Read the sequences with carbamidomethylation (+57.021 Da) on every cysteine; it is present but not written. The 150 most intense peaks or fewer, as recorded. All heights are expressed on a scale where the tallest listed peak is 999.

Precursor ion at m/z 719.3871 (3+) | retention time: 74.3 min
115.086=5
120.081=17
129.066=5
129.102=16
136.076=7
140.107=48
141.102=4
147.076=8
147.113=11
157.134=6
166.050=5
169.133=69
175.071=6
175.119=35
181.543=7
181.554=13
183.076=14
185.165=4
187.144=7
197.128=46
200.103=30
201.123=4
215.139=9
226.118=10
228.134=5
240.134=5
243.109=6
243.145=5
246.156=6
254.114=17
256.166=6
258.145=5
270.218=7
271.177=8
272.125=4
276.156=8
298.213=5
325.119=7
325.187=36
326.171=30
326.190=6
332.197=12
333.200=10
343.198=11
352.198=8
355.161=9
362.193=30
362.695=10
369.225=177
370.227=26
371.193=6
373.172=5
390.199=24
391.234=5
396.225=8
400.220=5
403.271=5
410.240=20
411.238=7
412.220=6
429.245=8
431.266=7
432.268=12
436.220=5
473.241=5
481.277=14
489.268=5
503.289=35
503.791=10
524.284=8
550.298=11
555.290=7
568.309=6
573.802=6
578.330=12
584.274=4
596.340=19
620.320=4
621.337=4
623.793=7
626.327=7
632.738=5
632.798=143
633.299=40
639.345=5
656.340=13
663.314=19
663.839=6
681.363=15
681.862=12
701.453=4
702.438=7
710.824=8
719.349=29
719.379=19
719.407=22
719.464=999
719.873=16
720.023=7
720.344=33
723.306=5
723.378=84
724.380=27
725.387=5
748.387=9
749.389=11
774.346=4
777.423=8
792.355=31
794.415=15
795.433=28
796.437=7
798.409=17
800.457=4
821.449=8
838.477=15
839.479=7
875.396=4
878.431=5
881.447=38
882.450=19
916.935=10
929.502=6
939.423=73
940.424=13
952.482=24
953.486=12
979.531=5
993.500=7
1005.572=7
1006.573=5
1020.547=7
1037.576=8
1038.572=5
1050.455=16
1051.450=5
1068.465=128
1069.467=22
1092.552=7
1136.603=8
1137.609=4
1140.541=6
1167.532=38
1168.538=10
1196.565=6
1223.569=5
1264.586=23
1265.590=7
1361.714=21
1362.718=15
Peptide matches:
  AQPVQSK(prop)PQK(prop)ASAPAADPPR (90%)
PTMs: propionylation on K7 and propionylation on K10 | Precursor error: +0.4 ppm | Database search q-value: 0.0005 | Observed mass: 2155.139 Da
What each peak is: y1 = 175.12, y3 = 369.23, y5 = 555.29, y6 = 626.33, y7 = 723.38, y7 2+ = 362.19, y8 = 794.42, y9 = 881.45, y10 = 952.48, y11 = 1136.60, y13 = 1361.71, y13 2+ = 681.36, b2 = 200.10, b4 = 396.23, b5 = 524.28, b7 = 795.43, b9 = 1020.55, y3-NH3 = 352.20, b2-NH3 = 183.08, b7-H2O = 777.42, int APA = 240.13, int QPV = 325.19, int K(prop)AS = 343.20, int PAAD = 355.16, int QSK(prop) = 400.22, int K(prop)PQ = 410.24, int PVQS = 412.22, int PQK(prop)A = 481.28, int PQK(prop)AS = 568.31, int PVQSK(prop) = 596.34, int PQK(prop)ASA = 639.35, int QPV M+1 = 326.19, y7 2+ M+1 = 362.70, y3 M+1 = 370.23, y13 2+ M+1 = 681.86, y7 M+1 = 724.38, y7 M+2 = 725.39, b7 M+1 = 796.44, y9 M+1 = 882.45, y10 M+1 = 953.49, y11 M+1 = 1137.61, y13 M+1 = 1362.72

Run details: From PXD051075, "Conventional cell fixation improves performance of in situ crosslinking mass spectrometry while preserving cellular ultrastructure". Species listed for the study: Escherichia coli and Homo sapiens. Live, formaldehyde-fixed or fixed+permeabilized A549 cells labeled with 1 mM NHS ester for 30 min, Tris-quenched, formaldehyde reversed by boiling, SP3 cleanup, trypsin digest, C18 ZipTip; nanoLC C18 50 cm, Orbitrap Eclipse DDA stepped HCD. Conditions of this sample: strain: A549; material: cells; treatment: 4% formaldehyde fixation; dose: 1 mM labeling reagent; time: 30 min labeling; medium: Ham's F-12K with 10% FBS. Digestion of the proteins employed trypsin. Recorded with HCD fragmentation (instrument: Orbitrap Eclipse).